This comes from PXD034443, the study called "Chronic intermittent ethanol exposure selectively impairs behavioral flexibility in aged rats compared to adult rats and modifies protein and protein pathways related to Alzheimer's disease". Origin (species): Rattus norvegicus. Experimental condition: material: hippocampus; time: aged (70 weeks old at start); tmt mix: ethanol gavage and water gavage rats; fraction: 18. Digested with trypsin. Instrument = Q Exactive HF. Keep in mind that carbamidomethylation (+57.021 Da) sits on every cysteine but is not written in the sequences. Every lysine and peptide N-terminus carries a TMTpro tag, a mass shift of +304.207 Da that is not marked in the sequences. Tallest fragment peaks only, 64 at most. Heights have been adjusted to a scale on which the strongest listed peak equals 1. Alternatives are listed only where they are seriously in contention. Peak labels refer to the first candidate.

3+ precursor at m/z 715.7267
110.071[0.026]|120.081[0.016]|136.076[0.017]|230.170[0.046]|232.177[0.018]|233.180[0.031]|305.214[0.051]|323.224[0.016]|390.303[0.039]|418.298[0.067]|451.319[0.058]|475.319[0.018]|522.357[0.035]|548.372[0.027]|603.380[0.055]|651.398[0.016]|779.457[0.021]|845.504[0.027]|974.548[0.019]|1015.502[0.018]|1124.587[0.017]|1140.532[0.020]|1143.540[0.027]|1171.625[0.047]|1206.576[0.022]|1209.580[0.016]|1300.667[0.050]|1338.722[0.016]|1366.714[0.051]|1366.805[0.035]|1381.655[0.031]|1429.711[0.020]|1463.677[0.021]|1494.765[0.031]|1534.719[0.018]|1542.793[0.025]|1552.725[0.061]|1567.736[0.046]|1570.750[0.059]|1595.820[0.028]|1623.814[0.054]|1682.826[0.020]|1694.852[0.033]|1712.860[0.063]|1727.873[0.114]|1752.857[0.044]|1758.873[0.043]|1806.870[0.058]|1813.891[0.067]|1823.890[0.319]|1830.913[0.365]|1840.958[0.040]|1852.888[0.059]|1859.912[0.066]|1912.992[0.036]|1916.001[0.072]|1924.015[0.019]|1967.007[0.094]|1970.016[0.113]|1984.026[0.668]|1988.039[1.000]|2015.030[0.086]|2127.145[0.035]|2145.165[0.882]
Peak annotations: 451.32 (y1) | 522.36 (y2) | 651.40 (y3) | 779.46 (y4) | 1171.63 (y7) | 1300.67 (y8) | 1429.71 (y9) | 1542.79 (y10) | 1727.87 (y12) | 418.30 (b1) | 475.32 (b2) | 603.38 (b3) | 845.50 (b5) | 974.55 (b6) | 1366.71 (b9) | 1494.77 (b10) | 1623.81 (b11) | 1694.85 (b12) | 390.30 (a1) | 1338.72 (a9) | 1595.82 (a11) | 2145.17 (precursor) | 305.21 (whole tag)
Rank 1: IGQLEEQLEQEAK and a sodium ion in place of a proton (+21.982 Da), position not fixed by the fragments (confidence 40%)